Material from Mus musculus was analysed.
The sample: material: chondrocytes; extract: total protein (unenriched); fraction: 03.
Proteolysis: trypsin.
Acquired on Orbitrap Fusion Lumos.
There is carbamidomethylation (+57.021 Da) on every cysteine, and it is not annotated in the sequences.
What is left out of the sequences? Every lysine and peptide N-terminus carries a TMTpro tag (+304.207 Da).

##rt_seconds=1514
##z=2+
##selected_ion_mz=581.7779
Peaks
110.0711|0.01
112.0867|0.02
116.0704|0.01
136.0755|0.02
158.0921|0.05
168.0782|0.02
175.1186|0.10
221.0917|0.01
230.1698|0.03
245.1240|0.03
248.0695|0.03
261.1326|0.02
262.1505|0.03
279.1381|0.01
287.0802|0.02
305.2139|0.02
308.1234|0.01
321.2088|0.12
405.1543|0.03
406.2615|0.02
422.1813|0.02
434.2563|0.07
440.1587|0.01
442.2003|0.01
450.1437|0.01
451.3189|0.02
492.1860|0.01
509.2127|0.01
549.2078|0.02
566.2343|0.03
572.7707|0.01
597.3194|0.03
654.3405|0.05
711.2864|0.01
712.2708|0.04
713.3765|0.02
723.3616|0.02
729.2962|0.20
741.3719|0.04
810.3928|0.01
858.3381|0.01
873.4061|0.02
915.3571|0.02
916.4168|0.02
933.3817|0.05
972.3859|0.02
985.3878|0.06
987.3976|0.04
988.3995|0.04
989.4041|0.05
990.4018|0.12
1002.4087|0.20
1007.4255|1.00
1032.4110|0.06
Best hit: EYGSCSR [99%]
Modifications: only the fixed ones | Chemical formula: C41[13C]7H76N12[15N]2O17S | Calculated monoisotopic mass: 1161.5409 Da | Error: +0.3 ppm | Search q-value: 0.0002 | Organism: Mus musculus | Measured neutral mass: 1161.541 Da
Annotation: 112.0867 is imm. R-NH3; 136.0755 is imm. Y; 158.0921 is y1-NH3; 175.1186 is y1; 245.1240 is y2-NH3; 262.1505 is y2; 305.2139 is cleaved tag; 308.1234 is internal-YGS; 405.1543 is y3-NH3; 406.2615 is a1; 422.1813 is y3; 434.2563 is b1; 492.1860 is y4-NH3; 509.2127 is y4; 549.2078 is y5-NH3; 566.2343 is y5; 572.7707 is prec-H2O++; 597.3194 is b2; 654.3405 is b3; 711.2864 is y6-H2O; 712.2708 is y6-NH3; 713.3765 is a4; 723.3616 is b4-H2O; 729.2962 is y6; 741.3719 is b4